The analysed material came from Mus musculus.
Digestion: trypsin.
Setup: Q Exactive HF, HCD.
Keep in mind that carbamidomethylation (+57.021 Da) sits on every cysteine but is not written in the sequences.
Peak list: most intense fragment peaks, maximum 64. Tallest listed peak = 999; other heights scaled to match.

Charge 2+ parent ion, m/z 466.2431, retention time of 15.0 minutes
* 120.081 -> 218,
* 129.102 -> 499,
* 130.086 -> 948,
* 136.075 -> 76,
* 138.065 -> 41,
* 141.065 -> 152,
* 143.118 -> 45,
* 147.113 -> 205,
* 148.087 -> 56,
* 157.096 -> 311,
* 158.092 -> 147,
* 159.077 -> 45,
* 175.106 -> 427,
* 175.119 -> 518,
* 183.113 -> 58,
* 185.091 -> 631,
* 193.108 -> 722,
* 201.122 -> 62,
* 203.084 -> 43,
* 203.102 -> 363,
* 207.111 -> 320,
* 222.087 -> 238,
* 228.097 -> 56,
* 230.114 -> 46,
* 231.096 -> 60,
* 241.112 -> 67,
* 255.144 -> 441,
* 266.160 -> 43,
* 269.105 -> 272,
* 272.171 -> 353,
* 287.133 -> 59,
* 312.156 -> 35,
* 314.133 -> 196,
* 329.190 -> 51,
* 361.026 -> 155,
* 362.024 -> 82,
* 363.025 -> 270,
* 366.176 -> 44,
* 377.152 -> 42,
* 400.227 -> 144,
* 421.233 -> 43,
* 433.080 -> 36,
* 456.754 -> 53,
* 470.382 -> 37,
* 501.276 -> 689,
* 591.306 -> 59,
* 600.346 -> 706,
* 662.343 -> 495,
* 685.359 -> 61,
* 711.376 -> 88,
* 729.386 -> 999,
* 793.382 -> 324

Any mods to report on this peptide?
None to report.

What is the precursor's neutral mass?
930.472 Da, i.e. (m/z − 1.00728) × 2.

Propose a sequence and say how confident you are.
TTEVTQPR
Probability correct: 99%
Alternative assignments: none close

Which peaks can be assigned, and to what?
- y1-NH3, 158.092
- a2, 175.106
- y1, 175.119
- internal-VT-H2O, 183.113
- b2-H2O, 185.091
- internal-VT, 201.122
- b2, 203.102
- internal-TQ, 230.114
- internal-TE, 231.096
- y2-NH3, 255.144
- y2, 272.171
- b3-H2O, 314.133
- y3, 400.227
- y4, 501.276
- y5, 600.346
- y6-H2O, 711.376
- y6, 729.386

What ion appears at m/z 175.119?
The identity of the m/z 175.119 peak is y1: the last residue (R), charge 1+.

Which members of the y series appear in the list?
y1, y2, y3, y4, y5 and y6.

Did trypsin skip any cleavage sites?
Zero missed sites.